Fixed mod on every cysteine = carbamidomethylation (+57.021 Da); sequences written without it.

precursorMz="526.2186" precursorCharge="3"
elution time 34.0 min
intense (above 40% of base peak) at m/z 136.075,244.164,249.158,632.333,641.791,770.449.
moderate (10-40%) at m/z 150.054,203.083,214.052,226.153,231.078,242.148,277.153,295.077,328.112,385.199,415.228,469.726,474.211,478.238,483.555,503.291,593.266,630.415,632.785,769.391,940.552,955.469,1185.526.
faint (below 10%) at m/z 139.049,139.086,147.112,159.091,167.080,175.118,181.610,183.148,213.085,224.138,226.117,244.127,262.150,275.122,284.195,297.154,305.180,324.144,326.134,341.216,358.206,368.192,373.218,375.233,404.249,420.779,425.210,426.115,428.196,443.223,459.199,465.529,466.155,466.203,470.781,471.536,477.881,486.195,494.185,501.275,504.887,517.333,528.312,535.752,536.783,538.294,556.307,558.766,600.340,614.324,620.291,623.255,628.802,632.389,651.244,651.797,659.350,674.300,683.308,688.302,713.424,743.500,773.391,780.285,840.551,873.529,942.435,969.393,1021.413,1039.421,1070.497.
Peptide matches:
* M(+15.99)M(+15.99)PDDWHEQLSR (very strong, 99%)
Modified residues: oxidation on M1 and oxidation on M2
Formula: C65H97N19O23S2
Monoisotopic mass: 1575.6446 Da
Share of listed intensity explained: 33%
Backbone bonds with an ion: 10 of 11
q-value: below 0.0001
Measured neutral mass: 1575.634 Da
Order not shown by the fragments: none
What each peak is: 159.091: imm W, 175.118: y1, 231.078: b2-CH4SO, 262.150: y2, 295.077: b2, 328.112: int. PDD, 358.206: y3-NH3, 375.233: y3, 385.199: y6 2+, 428.196: y10 3+, 469.726: y7-NH3 2+, 478.238: y7 2+, 503.291: y4, 504.887: prec-CH4SO 3+, 535.752: y8 2+, 593.266: y9 2+, 614.324: y5-H2O, 632.333: y5, 632.785: y10-H2O 2+, 641.791: y10 2+, 651.244: int. PDDWH, 769.391: y6, 955.469: y7, 1070.497: y8, 1185.526: y9

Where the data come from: The proteins were cleaved with trypsin. Acquisition: HCD on Orbitrap Fusion Lumos.